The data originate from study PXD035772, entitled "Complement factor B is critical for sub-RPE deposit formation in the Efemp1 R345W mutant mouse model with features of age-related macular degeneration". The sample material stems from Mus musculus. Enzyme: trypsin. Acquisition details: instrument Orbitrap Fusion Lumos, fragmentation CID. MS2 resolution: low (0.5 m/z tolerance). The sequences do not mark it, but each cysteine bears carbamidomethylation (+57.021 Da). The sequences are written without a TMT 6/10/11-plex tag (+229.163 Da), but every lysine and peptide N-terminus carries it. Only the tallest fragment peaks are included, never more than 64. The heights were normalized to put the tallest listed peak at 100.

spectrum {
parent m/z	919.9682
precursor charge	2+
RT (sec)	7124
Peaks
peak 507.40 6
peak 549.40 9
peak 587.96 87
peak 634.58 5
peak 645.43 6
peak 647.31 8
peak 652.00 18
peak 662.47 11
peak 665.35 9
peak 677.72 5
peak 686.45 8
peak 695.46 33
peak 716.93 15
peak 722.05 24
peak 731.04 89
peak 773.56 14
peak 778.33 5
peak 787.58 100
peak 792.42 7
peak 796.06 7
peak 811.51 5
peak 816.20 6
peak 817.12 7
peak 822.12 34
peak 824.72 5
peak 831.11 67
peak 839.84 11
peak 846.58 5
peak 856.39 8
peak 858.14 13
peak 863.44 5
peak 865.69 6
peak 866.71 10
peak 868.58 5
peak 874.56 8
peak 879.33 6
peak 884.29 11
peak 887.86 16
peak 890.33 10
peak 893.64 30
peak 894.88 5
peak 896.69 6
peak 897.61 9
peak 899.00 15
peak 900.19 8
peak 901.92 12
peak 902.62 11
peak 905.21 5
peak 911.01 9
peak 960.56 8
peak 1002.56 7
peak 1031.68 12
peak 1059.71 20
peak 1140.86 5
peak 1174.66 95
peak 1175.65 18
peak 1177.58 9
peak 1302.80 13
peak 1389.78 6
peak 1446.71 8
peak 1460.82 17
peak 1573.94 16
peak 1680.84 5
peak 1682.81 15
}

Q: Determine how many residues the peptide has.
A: Peptide length = 14 residues.

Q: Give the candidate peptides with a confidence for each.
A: {"YRLPSNVDQSALSC": "99%"}

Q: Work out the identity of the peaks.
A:
y6: 665.35
y8: 879.33
y11: 1177.58
y13: 1446.71
b2: 549.40
b3: 662.47
b5: 846.58
b6: 960.56
b7: 1059.71
b8: 1174.66
b8²⁺: 587.96
b9: 1302.80
b9²⁺: 652.00
b10: 1389.78
b10²⁺: 695.46
b11: 1460.82
b11²⁺: 731.04
b12: 1573.94
b12²⁺: 787.58
b13²⁺: 831.11
y6-H2O: 647.31
b3-NH3: 645.43
b13-H2O²⁺: 822.12
a3: 634.58
a7: 1031.68
prec-H2O²⁺: 911.01
b8 isotope: 1175.65

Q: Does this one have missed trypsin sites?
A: Uncut after R2; total 1.

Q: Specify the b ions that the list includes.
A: b2, b3, b5, b6, b7, b8, b9, b10, b11, b12 and b13.

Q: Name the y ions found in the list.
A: y6, y8, y11 and y13.

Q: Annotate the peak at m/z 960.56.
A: At m/z 960.56 the ion is b6, which denotes the first 6 residues (YRLPSN), charge 1+.